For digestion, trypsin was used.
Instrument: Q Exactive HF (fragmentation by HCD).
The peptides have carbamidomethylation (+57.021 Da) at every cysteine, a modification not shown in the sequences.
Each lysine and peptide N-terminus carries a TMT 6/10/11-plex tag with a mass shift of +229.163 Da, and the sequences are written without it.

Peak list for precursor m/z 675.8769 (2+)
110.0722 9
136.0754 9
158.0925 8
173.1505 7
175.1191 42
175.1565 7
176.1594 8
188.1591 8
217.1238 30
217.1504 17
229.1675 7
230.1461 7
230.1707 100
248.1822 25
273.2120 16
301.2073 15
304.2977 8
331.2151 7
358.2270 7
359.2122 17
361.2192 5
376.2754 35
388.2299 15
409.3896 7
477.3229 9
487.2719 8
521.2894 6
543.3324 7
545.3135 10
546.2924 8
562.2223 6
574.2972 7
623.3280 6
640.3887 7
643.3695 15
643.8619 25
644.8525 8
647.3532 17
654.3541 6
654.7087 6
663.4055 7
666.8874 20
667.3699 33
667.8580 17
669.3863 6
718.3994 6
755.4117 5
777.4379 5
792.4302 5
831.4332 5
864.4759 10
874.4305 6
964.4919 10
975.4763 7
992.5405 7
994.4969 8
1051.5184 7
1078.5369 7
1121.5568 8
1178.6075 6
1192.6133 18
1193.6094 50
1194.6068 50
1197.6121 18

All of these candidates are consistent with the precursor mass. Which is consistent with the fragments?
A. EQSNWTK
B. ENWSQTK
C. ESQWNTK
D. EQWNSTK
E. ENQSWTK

Answer: A
b and y ions matched to peaks: 11 for A, 6 for B, 8 for C, 8 for D and 7 for E.

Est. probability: 99%
Labelled peaks: y1+ = 376.2754; y2+ = 477.3229; y3+ = 663.4055; y4+ = 777.4379; y5+ = 864.4759; y6+ = 992.5405; b1+ = 359.2122; b2+ = 487.2719; b3+ = 574.2972; b5+ = 874.4305; b6+ = 975.4763; a1+ = 331.2151; p-NH3++ = 667.3699; whole tag = 230.1707
Probably mixed in: QYGITGDNVR, charge 2, m/z 676.36; its peaks: y1+ = 175.1191; y3+ = 388.2299; b2+ = 521.2894; y8+ = 831.4332; b7+ = 964.4919; y9+ = 994.4969; b8+ = 1078.5369